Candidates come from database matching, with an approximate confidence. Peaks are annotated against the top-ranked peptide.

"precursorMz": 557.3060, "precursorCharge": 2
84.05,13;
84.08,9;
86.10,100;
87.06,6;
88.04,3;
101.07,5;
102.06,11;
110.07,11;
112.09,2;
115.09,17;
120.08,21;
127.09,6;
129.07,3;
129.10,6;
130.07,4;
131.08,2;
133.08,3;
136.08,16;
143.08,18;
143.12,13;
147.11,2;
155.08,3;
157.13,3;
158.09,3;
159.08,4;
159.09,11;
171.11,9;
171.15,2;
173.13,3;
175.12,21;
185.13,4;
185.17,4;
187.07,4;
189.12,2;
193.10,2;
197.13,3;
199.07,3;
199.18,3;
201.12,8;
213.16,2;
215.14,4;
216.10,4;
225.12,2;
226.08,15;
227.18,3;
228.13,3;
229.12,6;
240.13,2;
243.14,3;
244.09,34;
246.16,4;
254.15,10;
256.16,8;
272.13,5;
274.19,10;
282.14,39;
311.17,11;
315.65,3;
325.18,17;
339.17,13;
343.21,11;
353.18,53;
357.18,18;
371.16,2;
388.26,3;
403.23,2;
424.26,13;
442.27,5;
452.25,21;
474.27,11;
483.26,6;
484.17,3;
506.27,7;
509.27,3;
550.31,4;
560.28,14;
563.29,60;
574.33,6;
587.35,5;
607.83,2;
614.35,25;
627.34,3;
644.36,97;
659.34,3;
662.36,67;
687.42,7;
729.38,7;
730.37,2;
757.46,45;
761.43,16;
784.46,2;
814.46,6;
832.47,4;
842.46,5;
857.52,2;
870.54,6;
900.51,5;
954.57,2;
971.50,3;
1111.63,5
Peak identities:
y1 +R: 175.12
y2 +A: 246.16
y3 +P: 343.21
y4 +Y: 506.27
y5 +G: 563.29
y6 +V: 662.36
y7 +V: 761.43
y8 +A: 832.47
b3 +(pyro)-QAV: 282.14
b4 +A: 353.18
b5 +V: 452.25
y1-NH3: 158.09
a1: 84.05
a2: 155.08
a3: 254.15
a4: 325.18
a5: 424.26
int(VVG): 256.16
Imm-Q: 101.07
Imm-R-NH3: 112.09
Imm-Y: 136.08
Best candidate: (pyro)-QAVAVVGYPAR (99%)
Formula: C51H80N14O14
Monoisotopic mass: 1112.5978 Da
Mass error: -0.4 ppm
Bonds covered: 8 of 10
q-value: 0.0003
Observed mass: 1112.597 Da
Residues whose order the peaks leave open: Q1-V3

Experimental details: The origin of the sample is Pseudomonas aeruginosa BWHPSA046. Experimental condition: strain: PAO1; material: total cell lysate; extract: streptavidin enrichment of desthiobiotin-clicked proteins. The protein sample was treated with trypsin for digestion. Note that the instrument was Q Exactive Plus. Charge deconvolution was applied to those fragments whose charge was readable.